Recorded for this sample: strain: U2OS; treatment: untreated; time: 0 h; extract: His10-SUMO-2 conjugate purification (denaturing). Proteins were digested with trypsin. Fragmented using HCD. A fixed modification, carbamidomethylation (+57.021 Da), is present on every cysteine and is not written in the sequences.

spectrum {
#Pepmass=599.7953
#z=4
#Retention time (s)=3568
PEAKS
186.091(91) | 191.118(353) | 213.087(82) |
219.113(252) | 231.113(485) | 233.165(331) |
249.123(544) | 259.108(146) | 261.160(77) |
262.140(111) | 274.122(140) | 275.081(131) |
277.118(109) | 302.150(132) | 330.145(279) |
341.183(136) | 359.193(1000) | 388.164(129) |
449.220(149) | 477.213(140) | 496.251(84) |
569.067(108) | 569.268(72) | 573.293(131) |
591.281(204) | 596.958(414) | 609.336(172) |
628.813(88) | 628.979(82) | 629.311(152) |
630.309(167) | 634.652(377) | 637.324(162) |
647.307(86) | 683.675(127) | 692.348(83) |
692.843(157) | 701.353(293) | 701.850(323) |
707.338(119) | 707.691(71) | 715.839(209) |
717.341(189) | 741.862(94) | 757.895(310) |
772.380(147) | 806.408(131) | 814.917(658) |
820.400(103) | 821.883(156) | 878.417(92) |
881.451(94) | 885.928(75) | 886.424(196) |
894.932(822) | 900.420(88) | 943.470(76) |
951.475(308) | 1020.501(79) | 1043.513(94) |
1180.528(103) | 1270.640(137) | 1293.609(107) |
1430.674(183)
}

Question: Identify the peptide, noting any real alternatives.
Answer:
#1 EFAFLCNLQQHQRDLHPDK 0.99

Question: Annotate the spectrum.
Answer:
- 262.140: y2
- 359.193: y3
- 496.251: y4
- 609.336: y5
- 573.293: y9 2+
- 637.324: y10 2+
- 701.353: y11 2+
- 757.895: y12 2+
- 814.917: y13 2+
- 894.932: y14 2+
- 596.958: y14 3+
- 951.475: y15 2+
- 634.652: y15 3+
- 683.675: y16 3+
- 277.118: b2
- 341.183: y3-H2O
- 707.338: y6-NH3
- 628.813: y10-NH3 2+
- 692.348: y11-H2O 2+
- 692.843: y11-NH3 2+
- 806.408: y13-NH3 2+
- 885.928: y14-H2O 2+
- 886.424: y14-NH3 2+
- 259.108: b2-H2O
- 330.145: b3-H2O
- 477.213: b4-H2O
- 249.123: a2
- 191.118: internal-FA-CO
- 213.087: internal-PD
- 219.113: internal-FA
- 233.165: internal-FL-CO
- 261.160: internal-FL
- 274.122: internal-LC
- 275.081: internal-CN
- 388.164: internal-LCN
- 701.850: y11 2+ isotope